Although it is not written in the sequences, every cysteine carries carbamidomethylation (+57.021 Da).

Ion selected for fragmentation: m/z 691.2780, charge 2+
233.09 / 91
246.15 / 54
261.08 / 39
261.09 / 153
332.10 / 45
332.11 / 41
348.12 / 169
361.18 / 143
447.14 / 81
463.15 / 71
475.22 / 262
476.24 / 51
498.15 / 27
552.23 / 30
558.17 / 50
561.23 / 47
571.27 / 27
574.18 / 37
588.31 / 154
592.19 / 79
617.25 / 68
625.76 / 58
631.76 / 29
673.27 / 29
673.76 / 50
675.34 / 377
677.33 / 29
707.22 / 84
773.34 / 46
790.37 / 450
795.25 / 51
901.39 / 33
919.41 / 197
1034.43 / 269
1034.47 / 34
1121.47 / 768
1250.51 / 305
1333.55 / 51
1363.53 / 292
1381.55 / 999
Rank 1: MESDEDSLNDAR [0.99]
Mods: none
Molecular formula: C52H84N16O26S
Monoisotopic mass: 1380.5463 Da
Explained intensity: 86%
Cleavages seen: 10 of 11
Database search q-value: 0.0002
Ions assigned:
233.09 / 91 "a2"
246.15 / 54 "y2"
261.08 / 39 "unknown"
261.09 / 153 "b2"
332.10 / 45 "unknown"
332.11 / 41 "int ESD"
348.12 / 169 "b3"
361.18 / 143 "y3"
447.14 / 81 "int SDED"
463.15 / 71 "b4"
475.22 / 262 "y4"
476.24 / 51 "unknown"
498.15 / 27 "unknown"
552.23 / 30 "y10-18^2"
558.17 / 50 "unknown"
561.23 / 47 "y10^2"
571.27 / 27 "unknown"
574.18 / 37 "b5-18"
588.31 / 154 "y5"
592.19 / 79 "b5"
617.25 / 68 "y11-17^2"
625.76 / 58 "y11^2"
631.76 / 29 "unknown"
673.27 / 29 "unknown"
673.76 / 50 "unknown"
675.34 / 377 "y6"
677.33 / 29 "unknown"
707.22 / 84 "b6"
773.34 / 46 "y7-17"
790.37 / 450 "y7"
795.25 / 51 "unknown"
901.39 / 33 "y8-18"
919.41 / 197 "y8"
1034.43 / 269 "y9"
1034.47 / 34 "unknown"
1121.47 / 768 "y10"
1250.51 / 305 "y11"
1333.55 / 51 "unknown"
1363.53 / 292 "unknown"
1381.55 / 999 "prec"

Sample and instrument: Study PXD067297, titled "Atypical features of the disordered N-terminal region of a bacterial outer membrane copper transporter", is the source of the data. Sample: Caulobacter vibrioides NA1000. Experimental condition: strain: NA1000; medium: PYE. Digestion: trypsin. Instrument = timsTOF Pro.